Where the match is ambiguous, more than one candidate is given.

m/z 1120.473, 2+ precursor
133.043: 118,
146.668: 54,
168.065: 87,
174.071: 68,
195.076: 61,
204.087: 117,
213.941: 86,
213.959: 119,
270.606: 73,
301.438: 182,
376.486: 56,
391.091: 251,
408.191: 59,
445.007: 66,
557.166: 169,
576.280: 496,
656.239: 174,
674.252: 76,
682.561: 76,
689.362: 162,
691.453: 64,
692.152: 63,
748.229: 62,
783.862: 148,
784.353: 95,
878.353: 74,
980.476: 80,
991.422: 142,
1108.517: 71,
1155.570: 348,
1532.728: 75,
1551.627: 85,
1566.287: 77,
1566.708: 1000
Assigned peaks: 408.19 y3, 576.28 y5, 689.36 y6, 980.48 y8, 1566.71 y13, 783.86 y13^2+, 391.09 b3, 674.25 b6, 557.17 b5-H2O, 656.24 b6-H2O, 133.04 imm C(cam)
Possible identities:
  DDC[+57.0215]PSVPNC[+57.0215]SQYQLPAC[+57.0215]TK, 0.90
Modifications: carbamidomethylation on C3, carbamidomethylation on C9 and carbamidomethylation on C17
Theoretical neutral mass: 2238.9344 Da
Bonds covered: 6 of 18
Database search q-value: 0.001
Protein: Si:dkey-203a12.4 (spink2.10, A0A0R4ITM8)
Residues: 19-37
Organism: Danio rerio
Measured neutral mass: 2238.931 Da
Termini: one end was not made by the enzyme

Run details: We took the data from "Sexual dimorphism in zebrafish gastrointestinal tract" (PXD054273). The sample was prepared from Danio rerio. Experimental condition: material: gastrointestinal tract. Protein cleavage by trypsin. Fragmentation: HCD; instrument: Q Exactive HF.